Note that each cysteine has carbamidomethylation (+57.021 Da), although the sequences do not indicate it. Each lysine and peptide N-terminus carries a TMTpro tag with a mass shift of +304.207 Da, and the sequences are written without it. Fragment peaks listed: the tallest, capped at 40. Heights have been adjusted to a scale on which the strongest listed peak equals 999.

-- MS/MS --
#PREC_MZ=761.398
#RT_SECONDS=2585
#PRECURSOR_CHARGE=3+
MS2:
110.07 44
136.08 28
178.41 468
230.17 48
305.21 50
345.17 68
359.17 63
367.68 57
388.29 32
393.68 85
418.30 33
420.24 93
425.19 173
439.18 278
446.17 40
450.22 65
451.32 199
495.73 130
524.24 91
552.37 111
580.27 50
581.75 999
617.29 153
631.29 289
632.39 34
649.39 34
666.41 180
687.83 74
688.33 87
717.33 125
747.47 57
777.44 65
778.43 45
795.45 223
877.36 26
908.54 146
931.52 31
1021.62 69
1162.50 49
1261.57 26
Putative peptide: DCHCLGDVLIENTK
P(correct): 99%
Modified residues: only the fixed ones | Elemental formula: C84[13C]14H162N22[15N]4O31S2 | Calculated monoisotopic mass: 2281.1692 Da | Backbone bonds with an ion: 13 of 13 | From protein: Cell division cycle-associated protein 2 (CDCA2, Q69YH5) | Protein positions: 789-802 | Species: Homo sapiens | Residues the ladder does not order: none
Peak labels: immonium H 110.07; tag ion 305.21; b3^2 359.17; b1 420.24; b4^2 439.18; int CLGD 446.17; y1 451.32; b5^2 495.73; b6^2 524.24; y2 552.37; b2 580.27; b7^2 581.75; b8^2 631.29; y3-NH3 649.39; y3 666.41; b9^2 687.83; b9^2 13C 688.33; b3 717.33; y4-H2O 777.44; y4-NH3 778.43; y4 795.45; b4 877.36; y5 908.54; y6 1021.62; b7 1162.50; b8 1261.57

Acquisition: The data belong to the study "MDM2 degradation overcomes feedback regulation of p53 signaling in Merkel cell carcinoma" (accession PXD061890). Taxonomy: Homo sapiens. Cleavage enzyme: trypsin. Mass spectrometer: Orbitrap Fusion Lumos. Fragmentation method: HCD.